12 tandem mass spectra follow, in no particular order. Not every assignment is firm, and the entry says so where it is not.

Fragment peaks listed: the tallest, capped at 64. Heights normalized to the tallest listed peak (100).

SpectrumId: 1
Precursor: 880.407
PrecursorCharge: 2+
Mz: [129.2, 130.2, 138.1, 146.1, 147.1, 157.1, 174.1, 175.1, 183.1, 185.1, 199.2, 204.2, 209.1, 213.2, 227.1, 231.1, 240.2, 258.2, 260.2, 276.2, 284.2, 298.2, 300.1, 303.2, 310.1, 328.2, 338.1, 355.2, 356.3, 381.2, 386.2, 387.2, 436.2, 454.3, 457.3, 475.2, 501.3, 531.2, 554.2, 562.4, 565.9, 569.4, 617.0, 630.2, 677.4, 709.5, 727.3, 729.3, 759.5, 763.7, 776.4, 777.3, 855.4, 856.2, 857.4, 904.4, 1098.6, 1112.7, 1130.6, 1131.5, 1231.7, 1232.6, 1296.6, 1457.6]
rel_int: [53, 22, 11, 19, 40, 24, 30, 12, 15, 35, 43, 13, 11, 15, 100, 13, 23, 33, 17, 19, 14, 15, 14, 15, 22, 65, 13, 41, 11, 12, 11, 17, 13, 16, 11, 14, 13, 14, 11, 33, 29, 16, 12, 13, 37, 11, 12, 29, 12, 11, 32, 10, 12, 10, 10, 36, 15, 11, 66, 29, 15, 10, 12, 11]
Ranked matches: {"[Acetyl]-MEPETPEKVDSAQEK": 0.99}
Modified residues: acetylation on the N-terminus | From protein: Jouberin (Ahi1, Q8K3E5) | Location: 1-15
Fragment assignments:
y1: 147.1
y2: 276.2
y4: 475.2
y5: 562.4
y6: 677.4
y7: 776.4
y8: 904.4
y10: 1130.6
y10++: 565.9
y11: 1231.7
y13: 1457.6
y13++: 729.3
b1: 174.1
b2: 303.2
b5: 630.2
b6: 727.3
y1-H2O: 129.2
y2-H2O: 258.2
y3-H2O: 386.2
y3-NH3: 387.2
y4-H2O: 457.3
a1: 146.1
a4: 501.3
y7 M+1: 777.3
y10 M+1: 1131.5
y11 M+1: 1232.6

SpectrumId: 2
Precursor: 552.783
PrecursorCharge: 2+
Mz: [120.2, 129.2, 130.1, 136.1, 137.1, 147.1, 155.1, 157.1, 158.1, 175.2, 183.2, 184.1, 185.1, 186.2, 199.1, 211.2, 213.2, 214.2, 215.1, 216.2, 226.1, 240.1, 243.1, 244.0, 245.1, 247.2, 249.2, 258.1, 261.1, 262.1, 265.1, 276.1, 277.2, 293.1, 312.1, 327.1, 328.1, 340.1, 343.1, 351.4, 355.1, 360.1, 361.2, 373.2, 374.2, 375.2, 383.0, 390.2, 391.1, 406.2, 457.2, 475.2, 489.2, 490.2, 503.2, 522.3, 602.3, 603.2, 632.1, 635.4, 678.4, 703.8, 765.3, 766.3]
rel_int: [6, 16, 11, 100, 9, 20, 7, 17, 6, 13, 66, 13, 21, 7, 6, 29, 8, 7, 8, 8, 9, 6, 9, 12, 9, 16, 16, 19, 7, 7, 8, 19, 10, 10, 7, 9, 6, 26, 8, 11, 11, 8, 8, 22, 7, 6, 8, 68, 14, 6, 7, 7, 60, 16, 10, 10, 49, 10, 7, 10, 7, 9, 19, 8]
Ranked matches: {"[Ammonia-loss]-QVEYLVNEK": 0.99}
Modified residues: ammonia loss on the N-terminus | From protein: Aspartate aminotransferase, cytoplasmic (Got1, P05201) | Location: 370-378
Fragment assignments:
y1: 147.1
y2: 276.1
y3: 390.2
y4: 489.2
y5: 602.3
y6: 765.3
b2: 211.2
b3: 340.1
b4: 503.2
y1-H2O: 129.2
y2-H2O: 258.1
y3-NH3: 373.2
a2: 183.2
a3: 312.1
a4: 475.2
Y immonium: 136.1
y3-NH3 M+1: 374.2
y3 M+1: 391.1
y4 M+1: 490.2
y5 M+1: 603.2
y6 M+1: 766.3

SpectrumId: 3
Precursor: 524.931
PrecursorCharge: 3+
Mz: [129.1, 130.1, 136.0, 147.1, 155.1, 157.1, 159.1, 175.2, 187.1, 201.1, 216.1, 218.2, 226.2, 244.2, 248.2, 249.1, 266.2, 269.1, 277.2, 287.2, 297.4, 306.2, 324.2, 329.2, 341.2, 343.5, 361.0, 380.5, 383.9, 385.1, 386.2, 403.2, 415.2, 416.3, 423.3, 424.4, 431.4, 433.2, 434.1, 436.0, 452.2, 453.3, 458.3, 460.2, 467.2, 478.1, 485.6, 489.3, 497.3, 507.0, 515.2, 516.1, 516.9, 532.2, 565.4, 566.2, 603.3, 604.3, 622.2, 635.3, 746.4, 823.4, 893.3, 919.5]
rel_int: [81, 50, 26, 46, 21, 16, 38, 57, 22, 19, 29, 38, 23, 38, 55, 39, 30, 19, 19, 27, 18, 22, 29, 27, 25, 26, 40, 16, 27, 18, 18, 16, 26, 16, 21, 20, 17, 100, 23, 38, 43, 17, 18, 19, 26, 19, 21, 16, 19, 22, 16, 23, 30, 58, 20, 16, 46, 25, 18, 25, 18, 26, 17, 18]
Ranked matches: {"SVHQLGSNM[Oxidation]AVSQAK": 0.99}
Modified residues: oxidation on M9 | From protein: Zinc finger ZZ-type and EF-hand domain-containing protein 1 (Zzef1, Q5SSH7) | Location: 1226-1240
Fragment assignments:
y1: 147.1
y2: 218.2
y4: 433.2
y5: 532.2
y6: 603.3
b2: 187.1
b3: 324.2
b4: 452.2
b5: 565.4
b8: 823.4
y1-H2O: 129.1
y2-NH3: 201.1
y3-NH3: 329.2
y4-H2O: 415.2
b3-H2O: 306.2
b8-H2O++: 403.2
a2: 159.1
y4 M+1: 434.1
b4 M+1: 453.3

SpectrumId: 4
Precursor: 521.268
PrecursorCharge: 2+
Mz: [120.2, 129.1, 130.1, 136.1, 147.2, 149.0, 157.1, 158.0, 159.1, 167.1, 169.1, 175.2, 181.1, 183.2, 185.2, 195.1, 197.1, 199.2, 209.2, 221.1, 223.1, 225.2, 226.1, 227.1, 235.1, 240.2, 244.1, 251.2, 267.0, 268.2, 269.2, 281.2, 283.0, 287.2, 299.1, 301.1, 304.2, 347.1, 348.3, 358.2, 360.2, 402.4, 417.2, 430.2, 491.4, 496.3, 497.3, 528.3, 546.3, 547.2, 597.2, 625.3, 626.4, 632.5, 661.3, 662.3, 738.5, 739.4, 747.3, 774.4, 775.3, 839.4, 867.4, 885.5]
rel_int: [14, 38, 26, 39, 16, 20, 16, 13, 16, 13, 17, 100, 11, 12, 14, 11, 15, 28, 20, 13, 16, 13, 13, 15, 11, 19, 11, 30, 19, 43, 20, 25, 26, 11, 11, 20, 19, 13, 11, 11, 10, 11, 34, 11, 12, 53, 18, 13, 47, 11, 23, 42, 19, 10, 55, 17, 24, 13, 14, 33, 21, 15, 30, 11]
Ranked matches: {"[Ammonia-loss]-QRIDELER": 0.99}
Modified residues: ammonia loss on the N-terminus | From protein: IQ motif and SEC7 domain-containing protein 3 (Iqsec3, Q3TES0) | Location: 34-41
Fragment assignments:
y1: 175.2
y2: 304.2
y3: 417.2
y4: 546.3
y5: 661.3
y6: 774.4
b2: 268.2
b4: 496.3
b5: 625.3
b6: 738.5
b7: 867.4
y4-H2O: 528.3
b2-NH3: 251.2
a2: 240.2
b4 M+1: 497.3
y4 M+1: 547.2
b5 M+1: 626.4
y5 M+1: 662.3
b6 M+1: 739.4

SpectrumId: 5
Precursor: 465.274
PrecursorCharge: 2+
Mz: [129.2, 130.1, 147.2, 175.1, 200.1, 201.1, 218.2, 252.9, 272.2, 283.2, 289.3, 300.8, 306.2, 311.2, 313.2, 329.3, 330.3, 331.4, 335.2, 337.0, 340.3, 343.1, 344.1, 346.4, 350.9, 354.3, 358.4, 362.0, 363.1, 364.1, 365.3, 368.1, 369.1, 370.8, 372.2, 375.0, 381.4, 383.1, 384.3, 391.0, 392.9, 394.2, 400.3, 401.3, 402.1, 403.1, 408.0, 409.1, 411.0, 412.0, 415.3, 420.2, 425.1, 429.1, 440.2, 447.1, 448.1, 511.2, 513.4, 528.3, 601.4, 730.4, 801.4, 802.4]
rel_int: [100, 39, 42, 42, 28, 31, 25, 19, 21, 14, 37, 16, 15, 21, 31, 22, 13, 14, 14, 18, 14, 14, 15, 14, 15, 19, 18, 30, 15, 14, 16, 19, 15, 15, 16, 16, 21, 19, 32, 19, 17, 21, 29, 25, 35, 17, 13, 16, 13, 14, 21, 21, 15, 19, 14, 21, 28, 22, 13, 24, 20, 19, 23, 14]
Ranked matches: unidentified

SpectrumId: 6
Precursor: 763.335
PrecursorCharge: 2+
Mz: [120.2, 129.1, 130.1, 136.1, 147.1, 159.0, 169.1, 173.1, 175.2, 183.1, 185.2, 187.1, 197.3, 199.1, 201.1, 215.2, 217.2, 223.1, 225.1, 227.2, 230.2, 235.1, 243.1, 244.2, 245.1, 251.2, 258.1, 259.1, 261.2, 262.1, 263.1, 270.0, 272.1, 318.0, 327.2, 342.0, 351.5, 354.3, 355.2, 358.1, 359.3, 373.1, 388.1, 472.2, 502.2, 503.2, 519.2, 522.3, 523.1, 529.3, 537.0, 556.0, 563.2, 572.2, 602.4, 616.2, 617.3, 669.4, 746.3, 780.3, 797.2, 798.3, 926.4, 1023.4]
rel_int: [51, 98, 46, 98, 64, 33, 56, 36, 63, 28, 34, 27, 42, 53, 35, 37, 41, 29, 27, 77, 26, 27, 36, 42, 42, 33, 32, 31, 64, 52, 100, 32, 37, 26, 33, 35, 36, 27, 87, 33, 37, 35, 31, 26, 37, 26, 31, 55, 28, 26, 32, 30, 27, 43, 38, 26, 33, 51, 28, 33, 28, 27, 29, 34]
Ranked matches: {"[Ammonia-loss]-QEFDPEQFNFNK": 0.99}
Modified residues: ammonia loss on the N-terminus | From protein: GDP-D-glucose phosphorylase 1 (Gdpgp1, Q3TLS3) | Location: 117-128
Fragment assignments:
y1: 147.1
y2: 261.2
y4: 522.3
y5: 669.4
y6: 797.2
y7: 926.4
y8: 1023.4
b3: 388.1
y1-H2O: 129.1
y2-H2O: 243.1
b2-H2O: 223.1
F immonium: 120.2

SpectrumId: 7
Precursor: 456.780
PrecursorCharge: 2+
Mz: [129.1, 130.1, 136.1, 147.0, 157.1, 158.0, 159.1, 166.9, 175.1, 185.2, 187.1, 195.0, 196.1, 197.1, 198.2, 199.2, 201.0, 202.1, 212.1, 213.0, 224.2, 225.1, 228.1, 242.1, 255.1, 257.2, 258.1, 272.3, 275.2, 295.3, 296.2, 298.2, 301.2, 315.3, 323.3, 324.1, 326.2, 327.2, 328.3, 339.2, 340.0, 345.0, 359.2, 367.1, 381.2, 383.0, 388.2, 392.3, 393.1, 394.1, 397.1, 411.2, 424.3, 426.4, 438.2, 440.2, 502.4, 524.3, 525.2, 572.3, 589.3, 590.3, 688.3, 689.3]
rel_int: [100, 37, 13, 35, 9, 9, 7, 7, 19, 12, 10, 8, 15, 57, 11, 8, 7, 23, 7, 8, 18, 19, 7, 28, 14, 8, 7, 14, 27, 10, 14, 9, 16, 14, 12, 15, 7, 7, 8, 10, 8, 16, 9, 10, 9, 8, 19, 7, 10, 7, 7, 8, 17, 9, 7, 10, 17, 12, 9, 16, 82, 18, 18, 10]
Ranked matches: {"[Gln->pyro-Glu]-QLVSNLKK": 0.99}
Modified residues: cyclisation to pyroglutamate on the N-terminus | From protein: Aspartate aminotransferase, mitochondrial (Got2, P05202) | Location: 357-364
Fragment assignments:
y1: 147.0
y2: 275.2
y3: 388.2
y4: 502.4
y5: 589.3
y5++: 295.3
y6: 688.3
b2: 225.1
b3: 324.1
b4: 411.2
y1-H2O: 129.1
y2-H2O: 257.2
y5-NH3: 572.3
b4-H2O: 393.1
a2: 197.1
a3: 296.2
y5 M+1: 590.3
y6 M+1: 689.3

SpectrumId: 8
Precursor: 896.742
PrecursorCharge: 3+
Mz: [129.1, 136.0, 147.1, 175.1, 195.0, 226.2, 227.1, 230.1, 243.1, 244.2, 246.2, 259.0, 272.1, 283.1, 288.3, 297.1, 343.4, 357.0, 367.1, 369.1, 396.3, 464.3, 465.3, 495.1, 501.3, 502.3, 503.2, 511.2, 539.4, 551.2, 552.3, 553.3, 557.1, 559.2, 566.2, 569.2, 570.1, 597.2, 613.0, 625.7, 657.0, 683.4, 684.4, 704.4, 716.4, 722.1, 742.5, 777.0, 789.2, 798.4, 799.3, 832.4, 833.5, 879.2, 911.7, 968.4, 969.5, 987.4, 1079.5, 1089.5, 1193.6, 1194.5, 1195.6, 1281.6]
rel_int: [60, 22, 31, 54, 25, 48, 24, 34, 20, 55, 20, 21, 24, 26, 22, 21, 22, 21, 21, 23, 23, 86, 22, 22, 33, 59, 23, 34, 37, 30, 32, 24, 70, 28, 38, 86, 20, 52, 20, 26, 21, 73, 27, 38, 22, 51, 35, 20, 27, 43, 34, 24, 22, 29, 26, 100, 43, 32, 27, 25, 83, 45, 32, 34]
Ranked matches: {"TQAQHSS[Phospho]PGEM[Oxidation]ASSPQGLDNPALLR": 0.75, "TQAQHS[Phospho]SPGEM[Oxidation]ASSPQGLDNPALLR": 0.20}
These differ only in where the modification sits.
From protein: Protein DDI1 homolog 2 (Ddi2, A2ADY9) | Location: 115-139
Fragment assignments for the first candidate:
y1: 175.1
y2: 288.3
y5: 569.2
y6: 683.4
y7: 798.4
y9: 968.4
y11: 1193.6
y11++: 597.2
b2: 230.1
b5: 566.2
b10++: 552.3
b11++: 625.7
y10-NH3: 1079.5
b3-H2O: 283.1
y5 M+1: 570.1
y9 M+1: 969.5

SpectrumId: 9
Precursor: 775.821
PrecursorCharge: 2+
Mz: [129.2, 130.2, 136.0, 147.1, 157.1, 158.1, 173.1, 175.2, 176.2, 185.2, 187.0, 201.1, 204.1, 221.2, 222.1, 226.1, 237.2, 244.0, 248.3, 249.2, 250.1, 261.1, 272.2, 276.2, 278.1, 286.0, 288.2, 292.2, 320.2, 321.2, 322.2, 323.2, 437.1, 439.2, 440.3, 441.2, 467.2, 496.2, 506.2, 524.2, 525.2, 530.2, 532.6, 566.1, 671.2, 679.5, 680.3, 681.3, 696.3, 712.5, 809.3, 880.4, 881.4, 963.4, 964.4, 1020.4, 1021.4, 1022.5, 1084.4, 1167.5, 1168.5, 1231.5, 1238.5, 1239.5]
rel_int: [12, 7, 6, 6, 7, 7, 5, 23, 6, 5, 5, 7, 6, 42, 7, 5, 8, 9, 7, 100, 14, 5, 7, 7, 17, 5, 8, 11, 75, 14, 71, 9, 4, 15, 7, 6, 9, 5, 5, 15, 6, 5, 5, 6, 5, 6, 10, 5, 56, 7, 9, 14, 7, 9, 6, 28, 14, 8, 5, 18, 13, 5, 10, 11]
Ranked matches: {"[Ammonia-loss]-QHAFGM[Oxidation]AENEDFR": 0.99}
Modified residues: ammonia loss on the N-terminus and oxidation on M6 | From protein: Synapsin-2 (Syn2, Q64332) | Location: 188-200
Fragment assignments:
y1: 175.2
y2: 322.2
y3: 437.1
y5: 680.3
y6: 809.3
y7: 880.4
y9: 1084.4
y10: 1231.5
b2: 249.2
b3: 320.2
b4: 467.2
b5: 524.2
b6: 671.2
y1-H2O: 157.1
y1-NH3: 158.1
b5-H2O: 506.2
a2: 221.2
a3: 292.2
a4: 439.2
a5: 496.2
b5 M+1: 525.2
y5 M+1: 681.3
y7 M+1: 881.4

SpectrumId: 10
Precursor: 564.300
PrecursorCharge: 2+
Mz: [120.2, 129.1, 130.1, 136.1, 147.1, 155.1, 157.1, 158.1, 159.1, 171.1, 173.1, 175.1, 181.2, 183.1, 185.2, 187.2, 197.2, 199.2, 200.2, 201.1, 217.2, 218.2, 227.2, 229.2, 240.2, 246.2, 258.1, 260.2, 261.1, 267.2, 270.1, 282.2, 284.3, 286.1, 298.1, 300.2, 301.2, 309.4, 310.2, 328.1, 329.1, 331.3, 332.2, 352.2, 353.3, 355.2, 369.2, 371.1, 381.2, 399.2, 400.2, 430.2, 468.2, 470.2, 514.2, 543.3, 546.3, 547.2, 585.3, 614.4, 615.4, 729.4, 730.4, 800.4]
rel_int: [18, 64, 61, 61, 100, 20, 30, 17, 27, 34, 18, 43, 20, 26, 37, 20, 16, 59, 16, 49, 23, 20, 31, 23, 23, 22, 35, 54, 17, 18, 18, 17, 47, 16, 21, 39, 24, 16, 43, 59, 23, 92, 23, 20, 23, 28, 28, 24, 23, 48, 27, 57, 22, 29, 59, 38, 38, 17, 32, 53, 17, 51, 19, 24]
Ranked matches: {"[Gln->pyro-Glu]-QSEADALVALK": 0.99}
Modified residues: cyclisation to pyroglutamate on the N-terminus | From protein: Nesprin-1 (Syne1, Q6ZWR6) | Location: 1968-1978
Fragment assignments:
y1: 147.1
y2: 260.2
y3: 331.3
y4: 430.2
y5: 543.3
y6: 614.4
y7: 729.4
y8: 800.4
b2: 199.2
b3: 328.1
b4: 399.2
b5: 514.2
b6: 585.3
y1-H2O: 129.1
b3-H2O: 310.2
b4-H2O: 381.2
a2: 171.1
a3: 300.2
a4: 371.1
y6 M+1: 615.4
y7 M+1: 730.4

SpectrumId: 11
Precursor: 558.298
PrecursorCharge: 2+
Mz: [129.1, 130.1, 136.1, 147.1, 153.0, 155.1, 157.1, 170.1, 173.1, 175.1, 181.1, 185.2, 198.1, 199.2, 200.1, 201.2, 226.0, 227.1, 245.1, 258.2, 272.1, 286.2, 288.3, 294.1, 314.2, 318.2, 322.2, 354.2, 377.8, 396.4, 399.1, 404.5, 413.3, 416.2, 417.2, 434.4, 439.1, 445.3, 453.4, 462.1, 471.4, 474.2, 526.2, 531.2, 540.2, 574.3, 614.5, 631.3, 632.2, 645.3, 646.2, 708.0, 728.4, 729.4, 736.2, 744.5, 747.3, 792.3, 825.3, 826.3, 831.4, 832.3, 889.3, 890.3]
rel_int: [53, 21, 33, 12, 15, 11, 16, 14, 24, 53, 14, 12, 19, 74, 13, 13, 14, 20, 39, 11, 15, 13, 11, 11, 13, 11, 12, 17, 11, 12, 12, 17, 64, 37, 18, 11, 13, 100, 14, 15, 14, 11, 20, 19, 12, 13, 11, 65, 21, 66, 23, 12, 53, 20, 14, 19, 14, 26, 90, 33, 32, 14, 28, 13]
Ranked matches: {"LLPM[Oxidation]NDQIR": 0.99}
Modified residues: oxidation on M4 | From protein: Uracil phosphoribosyltransferase homolog (Uprt, B1AVZ0) | Location: 113-121
Fragment assignments:
y1: 175.1
y2: 288.3
y3: 416.2
y4: 531.2
y5: 645.3
y6: 792.3
y7: 889.3
y7++: 445.3
b2: 227.1
y1-H2O: 157.1
y3-NH3: 399.1
a2: 199.2
y5 M+1: 646.2
y7 M+1: 890.3

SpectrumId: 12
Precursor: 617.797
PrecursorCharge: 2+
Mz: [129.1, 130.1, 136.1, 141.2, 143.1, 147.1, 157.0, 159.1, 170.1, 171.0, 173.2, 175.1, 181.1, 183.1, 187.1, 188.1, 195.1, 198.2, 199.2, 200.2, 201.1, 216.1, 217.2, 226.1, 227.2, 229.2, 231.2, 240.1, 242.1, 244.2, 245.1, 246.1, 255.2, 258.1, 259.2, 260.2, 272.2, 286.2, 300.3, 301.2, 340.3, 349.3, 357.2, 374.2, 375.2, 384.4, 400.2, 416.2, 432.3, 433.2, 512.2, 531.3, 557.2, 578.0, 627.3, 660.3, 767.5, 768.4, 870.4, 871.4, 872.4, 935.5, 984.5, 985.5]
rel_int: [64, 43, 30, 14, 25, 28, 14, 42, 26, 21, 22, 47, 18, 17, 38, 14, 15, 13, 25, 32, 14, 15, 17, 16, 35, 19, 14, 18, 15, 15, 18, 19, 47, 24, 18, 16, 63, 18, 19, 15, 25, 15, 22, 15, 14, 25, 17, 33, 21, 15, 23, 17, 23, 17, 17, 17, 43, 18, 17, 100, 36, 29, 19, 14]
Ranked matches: no peptide assigned

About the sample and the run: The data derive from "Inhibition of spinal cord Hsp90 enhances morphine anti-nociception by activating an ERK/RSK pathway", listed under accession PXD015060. The sample derives from Mus musculus. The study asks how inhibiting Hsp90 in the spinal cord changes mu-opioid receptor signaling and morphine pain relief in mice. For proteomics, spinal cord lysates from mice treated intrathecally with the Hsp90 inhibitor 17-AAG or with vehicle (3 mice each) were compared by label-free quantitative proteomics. The data come from Orbitrap Fusion Lumos. Fragment masses are of low resolution, good to about 0.5 m/z.